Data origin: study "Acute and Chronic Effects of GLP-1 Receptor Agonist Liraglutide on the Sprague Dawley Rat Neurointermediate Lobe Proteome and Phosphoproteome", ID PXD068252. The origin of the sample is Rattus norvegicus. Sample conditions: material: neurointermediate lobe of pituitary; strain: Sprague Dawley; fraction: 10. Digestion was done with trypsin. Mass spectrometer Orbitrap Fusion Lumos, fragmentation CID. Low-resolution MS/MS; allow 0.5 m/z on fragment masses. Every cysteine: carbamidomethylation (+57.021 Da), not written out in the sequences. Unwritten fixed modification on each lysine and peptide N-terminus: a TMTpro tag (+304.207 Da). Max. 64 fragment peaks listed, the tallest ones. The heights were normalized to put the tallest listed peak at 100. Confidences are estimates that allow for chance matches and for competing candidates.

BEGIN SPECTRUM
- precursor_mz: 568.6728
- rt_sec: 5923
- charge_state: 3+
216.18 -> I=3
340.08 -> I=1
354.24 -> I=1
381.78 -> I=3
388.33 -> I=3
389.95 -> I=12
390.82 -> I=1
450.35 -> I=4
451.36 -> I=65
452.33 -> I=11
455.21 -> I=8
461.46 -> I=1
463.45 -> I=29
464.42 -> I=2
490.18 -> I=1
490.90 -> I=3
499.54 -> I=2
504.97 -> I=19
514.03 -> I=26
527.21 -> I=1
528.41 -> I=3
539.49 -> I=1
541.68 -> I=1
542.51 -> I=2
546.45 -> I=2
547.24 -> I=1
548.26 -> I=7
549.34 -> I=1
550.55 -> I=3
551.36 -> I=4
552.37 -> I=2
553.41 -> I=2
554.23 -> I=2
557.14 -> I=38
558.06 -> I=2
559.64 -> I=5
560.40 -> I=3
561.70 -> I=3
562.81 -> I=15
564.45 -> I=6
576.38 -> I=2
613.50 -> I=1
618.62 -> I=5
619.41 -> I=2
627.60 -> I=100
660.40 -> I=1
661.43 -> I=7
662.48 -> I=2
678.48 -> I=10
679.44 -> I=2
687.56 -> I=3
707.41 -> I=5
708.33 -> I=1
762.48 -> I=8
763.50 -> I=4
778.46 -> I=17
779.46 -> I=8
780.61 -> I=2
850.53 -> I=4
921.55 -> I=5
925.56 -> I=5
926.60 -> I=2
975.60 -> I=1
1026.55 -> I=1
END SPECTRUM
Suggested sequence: TGLMAFTNLK [99%]
Error: +1.7 ppm
Intensity explained: 70%
Cleavages seen: 7 of 9
Peptide ends: one end was not made by the enzyme
Residues whose order the peaks leave open: T1-L3
Peak labels: 451.36 [y(1)], 564.45 [y(2)], 678.48 [y(3)], 499.54 [y(6)++], 576.38 [b(3)], 707.41 [b(4)], 778.46 [b(5)], 389.95 [b(5)++], 925.56 [b(6)], 1026.55 [b(7)], 514.03 [b(7)++], 627.60 [b(9)++], 546.45 [y(2)-H2O], 661.43 [y(3)-NH3], 762.48 [y(4)-NH3], 504.97 [b(7)-H2O++], 463.45 [b(6)++ or b(2)], 562.81 [p-H2O+++], 452.33 [y(1) 13C], 662.48 [y(3)-NH3 13C], 708.33 [b(4) 13C], 763.50 [y(4)-NH3 13C]